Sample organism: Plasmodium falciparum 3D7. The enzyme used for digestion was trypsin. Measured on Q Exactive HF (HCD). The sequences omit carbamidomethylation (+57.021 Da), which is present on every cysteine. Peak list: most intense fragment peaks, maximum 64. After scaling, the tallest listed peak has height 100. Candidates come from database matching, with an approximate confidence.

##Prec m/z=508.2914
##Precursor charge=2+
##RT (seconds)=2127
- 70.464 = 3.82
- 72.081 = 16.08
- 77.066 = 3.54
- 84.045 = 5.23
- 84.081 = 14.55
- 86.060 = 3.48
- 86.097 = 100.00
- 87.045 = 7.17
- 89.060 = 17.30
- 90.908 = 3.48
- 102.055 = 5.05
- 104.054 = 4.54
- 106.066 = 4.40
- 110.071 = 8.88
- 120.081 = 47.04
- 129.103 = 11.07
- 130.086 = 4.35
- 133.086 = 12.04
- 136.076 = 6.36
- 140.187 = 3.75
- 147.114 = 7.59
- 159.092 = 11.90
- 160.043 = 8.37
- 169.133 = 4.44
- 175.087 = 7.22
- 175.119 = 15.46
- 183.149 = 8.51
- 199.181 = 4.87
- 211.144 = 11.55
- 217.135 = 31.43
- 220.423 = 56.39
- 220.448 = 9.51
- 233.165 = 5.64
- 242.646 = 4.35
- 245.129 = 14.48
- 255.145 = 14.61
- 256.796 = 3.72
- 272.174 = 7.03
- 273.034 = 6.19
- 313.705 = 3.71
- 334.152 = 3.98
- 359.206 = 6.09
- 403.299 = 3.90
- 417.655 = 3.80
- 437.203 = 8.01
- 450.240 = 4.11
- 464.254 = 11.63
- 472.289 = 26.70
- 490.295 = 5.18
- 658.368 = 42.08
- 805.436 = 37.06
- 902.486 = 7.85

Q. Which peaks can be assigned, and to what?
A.
y1 +R	175.12
y2 +P	272.17
y3 +S	359.21
y4 +L	472.29
y5 +W	658.37
y6 +F	805.44
y7 +P	902.49
b2 +LP	211.14
y2-NH3	255.15
a2	183.15
int PF-CO	217.14
int PF	245.13
immonium L/I	86.10
immonium F	120.08
immonium W	159.09

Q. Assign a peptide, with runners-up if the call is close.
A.
- LPFWLSPR - 99%

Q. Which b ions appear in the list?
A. b2.

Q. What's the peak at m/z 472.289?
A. m/z 472.289 is y4: the last 4 residues (LSPR), charge 1+.